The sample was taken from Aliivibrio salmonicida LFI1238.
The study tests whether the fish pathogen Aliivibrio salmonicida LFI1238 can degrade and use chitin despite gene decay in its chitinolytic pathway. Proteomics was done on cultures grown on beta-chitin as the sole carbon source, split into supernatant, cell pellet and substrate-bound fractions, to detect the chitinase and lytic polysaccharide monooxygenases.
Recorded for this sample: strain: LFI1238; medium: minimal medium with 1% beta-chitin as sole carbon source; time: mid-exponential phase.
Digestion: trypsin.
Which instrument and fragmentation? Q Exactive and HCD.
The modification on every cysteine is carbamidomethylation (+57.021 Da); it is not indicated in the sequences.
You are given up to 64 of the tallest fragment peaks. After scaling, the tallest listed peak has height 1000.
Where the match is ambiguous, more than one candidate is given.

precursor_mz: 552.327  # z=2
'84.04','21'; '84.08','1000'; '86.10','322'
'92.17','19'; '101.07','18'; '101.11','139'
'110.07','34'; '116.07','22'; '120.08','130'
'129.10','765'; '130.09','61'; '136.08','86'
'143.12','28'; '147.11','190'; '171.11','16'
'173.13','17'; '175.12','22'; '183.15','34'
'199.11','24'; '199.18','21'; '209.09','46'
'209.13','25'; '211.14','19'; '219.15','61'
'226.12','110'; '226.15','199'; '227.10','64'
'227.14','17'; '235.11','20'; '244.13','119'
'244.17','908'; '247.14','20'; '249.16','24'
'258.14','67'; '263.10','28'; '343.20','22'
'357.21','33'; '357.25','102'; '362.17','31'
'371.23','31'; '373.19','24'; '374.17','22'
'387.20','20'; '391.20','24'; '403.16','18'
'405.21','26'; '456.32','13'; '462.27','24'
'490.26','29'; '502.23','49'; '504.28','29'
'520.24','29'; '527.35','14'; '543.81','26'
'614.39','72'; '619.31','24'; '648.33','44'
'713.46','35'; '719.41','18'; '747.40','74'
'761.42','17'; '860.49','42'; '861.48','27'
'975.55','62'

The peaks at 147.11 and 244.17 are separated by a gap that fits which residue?
The residue mass of proline (P) is 97.05, which matches the gap of 97.06.

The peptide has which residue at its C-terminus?
K (lysine).

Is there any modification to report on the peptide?
None to report.

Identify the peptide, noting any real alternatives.
KDFVSAVLPK 0.99

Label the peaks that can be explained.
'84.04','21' [n/a]; '84.08','1000' [K-NH3 immonium]; '86.10','322' [L/I immonium]
'92.17','19' [n/a]; '101.07','18' [n/a]; '101.11','139' [a1]
'110.07','34' [n/a]; '116.07','22' [n/a]; '120.08','130' [F immonium]
'129.10','765' [y1-H2O]; '130.09','61' [y1-NH3]; '136.08','86' [n/a]
'143.12','28' [int AV-CO]; '147.11','190' [y1]; '171.11','16' [int AV]
'173.13','17' [n/a]; '175.12','22' [n/a]; '183.15','34' [int LP-CO]
'199.11','24' [n/a]; '199.18','21' [n/a]; '209.09','46' [n/a]
'209.13','25' [n/a]; '211.14','19' [int LP]; '219.15','61' [int FV-CO]
'226.12','110' [b2-H2O]; '226.15','199' [y2-H2O]; '227.10','64' [b2-NH3]
'227.14','17' [y2-NH3]; '235.11','20' [int DF-CO]; '244.13','119' [b2]
'244.17','908' [y2]; '247.14','20' [int FV]; '249.16','24' [n/a]
'258.14','67' [int VSA]; '263.10','28' [int DF]; '343.20','22' [n/a]
'357.21','33' [int VSAV]; '357.25','102' [y3]; '362.17','31' [int DFV]
'371.23','31' [int SAVL]; '373.19','24' [b3-H2O]; '374.17','22' [b3-NH3]
'387.20','20' [n/a]; '391.20','24' [b3]; '403.16','18' [n/a]
'405.21','26' [int FVSA]; '456.32','13' [y4]; '462.27','24' [a4]
'490.26','29' [b4]; '502.23','49' [n/a]; '504.28','29' [n/a]
'520.24','29' [n/a]; '527.35','14' [y5]; '543.81','26' [prec-NH3^2]
'614.39','72' [y6]; '619.31','24' [n/a]; '648.33','44' [b6]
'713.46','35' [y7]; '719.41','18' [a7]; '747.40','74' [b7]
'761.42','17' [n/a]; '860.49','42' [b8]; '861.48','27' [n/a]
'975.55','62' [y9]

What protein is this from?
Sec translocon accessory complex subunit YajC (VSAL_I2434, B6EK64), residues 95 to 104.